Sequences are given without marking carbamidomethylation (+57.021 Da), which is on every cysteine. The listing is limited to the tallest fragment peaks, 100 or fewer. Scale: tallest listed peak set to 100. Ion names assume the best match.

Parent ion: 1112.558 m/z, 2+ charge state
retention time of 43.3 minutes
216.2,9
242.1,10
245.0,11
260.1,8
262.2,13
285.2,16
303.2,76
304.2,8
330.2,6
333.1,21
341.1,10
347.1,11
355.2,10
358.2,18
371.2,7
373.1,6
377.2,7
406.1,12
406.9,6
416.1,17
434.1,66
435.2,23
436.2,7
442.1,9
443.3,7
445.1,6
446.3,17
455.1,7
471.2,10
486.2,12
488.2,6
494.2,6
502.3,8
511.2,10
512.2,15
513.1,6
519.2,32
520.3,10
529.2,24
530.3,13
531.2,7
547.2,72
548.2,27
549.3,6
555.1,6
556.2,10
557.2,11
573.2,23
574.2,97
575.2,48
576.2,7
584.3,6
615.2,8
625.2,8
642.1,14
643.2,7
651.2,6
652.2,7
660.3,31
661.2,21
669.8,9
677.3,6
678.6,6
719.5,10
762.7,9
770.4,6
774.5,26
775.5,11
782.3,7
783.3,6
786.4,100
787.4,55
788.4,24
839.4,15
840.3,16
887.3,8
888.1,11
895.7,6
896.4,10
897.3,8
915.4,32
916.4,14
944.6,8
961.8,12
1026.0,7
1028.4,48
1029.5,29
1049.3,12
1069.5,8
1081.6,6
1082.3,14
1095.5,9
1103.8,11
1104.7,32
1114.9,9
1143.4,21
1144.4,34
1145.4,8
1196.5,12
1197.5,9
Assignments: {"y2": 262.2, "y3": 333.1, "y4": 446.3, "y5": 574.2, "y7": 786.4, "y8": 915.4, "y9": 1028.4, "y10": 1143.4, "y15 2+": 839.4, "b3": 303.2, "b4": 434.1, "b5": 547.2, "b6": 660.3, "b7": 788.4, "b10": 1081.6, "b11": 1196.5, "y2-NH3": 245.0, "y5-NH3": 557.2, "b4-H2O": 416.1, "b5-H2O": 529.2, "b7-H2O": 770.4, "a4": 406.1, "b4 M+1": 435.2, "b5 M+1": 548.2, "y5 M+1": 575.2, "y7 M+1": 787.4, "y9 M+1": 1029.5, "b11 M+1": 1197.5}
Rank 1: SSQMLIQVGHDIEPDQLASR, firm, 99%
Mods: none
Monoisotopic mass: 2223.0954 Da
Intensity explained: 55%
Bond coverage: 13 of 19
Protein: Transcription-repair-coupling factor (mfd, P37474)
Residues: 137-156
Order not shown by the fragments: S1-Q3, V8-H10, P14-D15, S19-R20

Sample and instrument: Derived from Bacillus subtilis subsp. subtilis NCIB 3610 = ATCC 6051 = DSM 10. Sample conditions: strain: NCIB 3610; material: pellicle biofilm cells; time: 28 h. The digest was prepared with trypsin. The technique used to fragment the peptides was HCD. Fragment m/z values are accurate only to about 0.5.